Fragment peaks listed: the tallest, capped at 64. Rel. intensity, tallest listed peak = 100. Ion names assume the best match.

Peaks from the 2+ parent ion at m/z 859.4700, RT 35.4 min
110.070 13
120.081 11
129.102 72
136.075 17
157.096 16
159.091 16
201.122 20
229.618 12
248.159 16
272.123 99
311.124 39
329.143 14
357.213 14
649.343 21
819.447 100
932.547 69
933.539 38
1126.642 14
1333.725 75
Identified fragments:
m/z 248.159: y2 +TK
m/z 649.343: y6
m/z 819.447: y8 +GI
m/z 932.547: y9 +I
m/z 1333.725: y14
m/z 157.096: b2 +GV
m/z 272.123: b3 +D
m/z 129.102: a2
m/z 201.122: int. SI
Proposed peptide: GVDIGSGSIIGINSTVTK
P(correct): 0.90
Runners-up: none
Modified residues: none
Formula: C73H128N20O27
Calculated monoisotopic mass: 1716.9258 Da
Explained intensity: 72%
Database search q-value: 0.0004
Protein: Transferase, hexapeptide repeat family (VC_0238, Q9KVA8)
Location: 143-160
Species: Vibrio cholerae
Observed mass: 1716.925 Da

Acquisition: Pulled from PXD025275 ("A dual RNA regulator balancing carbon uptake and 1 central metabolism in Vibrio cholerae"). The material is from Vibrio cholerae O1 biovar El Tor str. N16961. Co-immunoprecipitation proteomics to identify proteins binding the small protein VcdP in Vibrio cholerae. Wild-type cells carrying an empty vector control or a SPA-tagged VcdP over-expression plasmid were pulled down with anti-FLAG antibody, in three replicates each. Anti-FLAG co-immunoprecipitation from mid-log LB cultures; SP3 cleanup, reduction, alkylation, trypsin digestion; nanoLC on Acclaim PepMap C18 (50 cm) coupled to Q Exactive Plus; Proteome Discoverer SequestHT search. Experimental condition: material: cell lysate immunoprecipitate; genotype: wild type with SPA-tagged vcdP over-expression plasmid; treatment: anti-FLAG pull-down; medium: LB; time: mid-log phase. Proteins were subjected to digestion with trypsin. Instrument used: Q Exactive Plus. Fragmentation used: HCD.